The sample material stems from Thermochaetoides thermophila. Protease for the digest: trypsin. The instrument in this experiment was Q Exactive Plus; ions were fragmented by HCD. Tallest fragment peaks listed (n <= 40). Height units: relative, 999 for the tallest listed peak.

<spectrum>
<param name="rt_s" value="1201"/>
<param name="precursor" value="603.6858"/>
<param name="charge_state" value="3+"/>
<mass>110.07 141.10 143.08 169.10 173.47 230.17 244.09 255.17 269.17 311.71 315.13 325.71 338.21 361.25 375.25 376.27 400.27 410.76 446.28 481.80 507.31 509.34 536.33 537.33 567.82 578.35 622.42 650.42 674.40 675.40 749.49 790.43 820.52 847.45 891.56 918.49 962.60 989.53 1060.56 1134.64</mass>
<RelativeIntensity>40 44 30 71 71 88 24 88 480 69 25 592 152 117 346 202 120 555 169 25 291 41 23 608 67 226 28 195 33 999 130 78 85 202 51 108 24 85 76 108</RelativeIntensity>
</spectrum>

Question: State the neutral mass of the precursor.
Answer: 1808.036 Da; that is (m/z − 1.00728) times 3.

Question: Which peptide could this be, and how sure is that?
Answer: (tmt)-GLHLVAAAGDPAMK(tmt)
How sure: 0.99
Other possibilities: -

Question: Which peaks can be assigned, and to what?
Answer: 376.27 -> y_1 +K(tmt), 507.31 -> y_2 +M, 578.35 -> y_3 +A, 675.40 -> y_4 +P, 338.21 -> y_4^2+, 790.43 -> y_5 +D, 847.45 -> y_6 +G, 918.49 -> y_7 +A, 989.53 -> y_8 +A, 1060.56 -> y_9 +A, 400.27 -> b_2 +(tmt)-GL, 537.33 -> b_3 +H, 269.17 -> b_3^2+, 650.42 -> b_4 +L, 325.71 -> b_4^2+, 749.49 -> b_5 +V, 375.25 -> b_5^2+, 820.52 -> b_6 +A, 410.76 -> b_6^2+, 891.56 -> b_7 +A, 446.28 -> b_7^2+, 962.60 -> b_8 +A, 481.80 -> b_8^2+, 1134.64 -> b_10 +GD, 567.82 -> b_10^2+, 509.34 -> a_3, 622.42 -> a_4, 141.10 -> internal-PA-CO, 143.08 -> internal-AA, 169.10 -> internal-PA, 244.09 -> internal-AGD, 315.13 -> internal-AAGD, 110.07 -> imm(H), 230.17 -> tag ion

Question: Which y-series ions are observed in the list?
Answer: y1, y2, y3, y4, y5, y6, y7, y8 and y9.

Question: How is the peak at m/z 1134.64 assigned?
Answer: mz=1134.64; ion=b_10; description=the first 10 residues (GLHLVAAAGD), charge 1+